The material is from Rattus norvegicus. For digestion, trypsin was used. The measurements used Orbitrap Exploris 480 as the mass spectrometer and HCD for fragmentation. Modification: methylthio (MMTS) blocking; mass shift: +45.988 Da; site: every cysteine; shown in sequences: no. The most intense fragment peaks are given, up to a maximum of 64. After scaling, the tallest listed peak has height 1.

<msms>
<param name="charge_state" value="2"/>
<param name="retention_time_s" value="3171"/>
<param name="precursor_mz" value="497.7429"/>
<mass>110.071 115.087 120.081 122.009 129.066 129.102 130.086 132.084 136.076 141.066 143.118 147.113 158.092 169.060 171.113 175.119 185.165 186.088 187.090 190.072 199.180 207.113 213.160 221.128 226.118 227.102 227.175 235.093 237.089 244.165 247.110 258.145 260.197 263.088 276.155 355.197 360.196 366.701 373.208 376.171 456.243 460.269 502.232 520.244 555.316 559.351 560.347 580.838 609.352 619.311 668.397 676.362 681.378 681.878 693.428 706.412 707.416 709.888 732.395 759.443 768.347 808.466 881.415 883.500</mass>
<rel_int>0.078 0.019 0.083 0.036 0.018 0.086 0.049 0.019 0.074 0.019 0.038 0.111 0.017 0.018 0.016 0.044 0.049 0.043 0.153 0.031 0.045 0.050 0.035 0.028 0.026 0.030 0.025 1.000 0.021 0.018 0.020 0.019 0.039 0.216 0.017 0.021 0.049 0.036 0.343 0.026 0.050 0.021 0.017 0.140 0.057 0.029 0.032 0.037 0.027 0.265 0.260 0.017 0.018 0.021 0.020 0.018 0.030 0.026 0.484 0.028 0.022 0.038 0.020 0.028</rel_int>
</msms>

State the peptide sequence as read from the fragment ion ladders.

Precursor at m/z 497.7429 and 2+, hence neutral mass 993.471 Da.

y series (read from the C-terminus; start 19.018, water plus a proton):
y1 147.113: +128.095 = K
y2 276.155: +129.042 = E
y3 373.208: +97.053 = P
y4 520.244: +147.036 = M(+15.99)
y5 619.311: +99.067 = V
y6 732.395: +113.084 = L/I
Last y ion to MH+: 262.08 = a gap that could be C(+45.99) + L/I, or D + F, or M + M

Reading the b ions from the N-terminus, with a proton (1.007) as the start:
b2 263.088: +262.081 = a gap that could be C(+45.99) + L/I, or D + F, or D + M(+15.99), or M + M
b3 376.171: +113.083 = L/I

The steps fix <262.081>LVM[+15.9949]PEK, where a mass stands for residues that they leave open. Any L could be I.

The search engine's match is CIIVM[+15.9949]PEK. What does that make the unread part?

C[+45.9877]I weighs 262.081, for the gap of 262.081.
Whole peptide: calculated 993.470 Da, measured 993.471.

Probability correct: 0.99
Matched peaks: 122.009 = a1, 129.102 = y1-H2O, 130.086 = y1-NH3, 147.113 = y1, 185.165 = int(IV-CO), 199.180 = int(II-CO), 213.160 = int(IV), 227.102 = int(PE), 227.175 = int(II), 235.093 = a2, 247.110 = int(VM[+15.9949]), 258.145 = y2-H2O, 263.088 = b2, 276.155 = y2, 355.197 = y3-H2O, 360.196 = int(IVM[+15.9949]), 366.701 = y6 2+, 373.208 = y3, 376.171 = b3, 456.243 = y4-CH4SO, 502.232 = y4-H2O, 520.244 = y4, 555.316 = y5-CH4SO, 619.311 = y5, 668.397 = y6-CH4SO, 732.395 = y6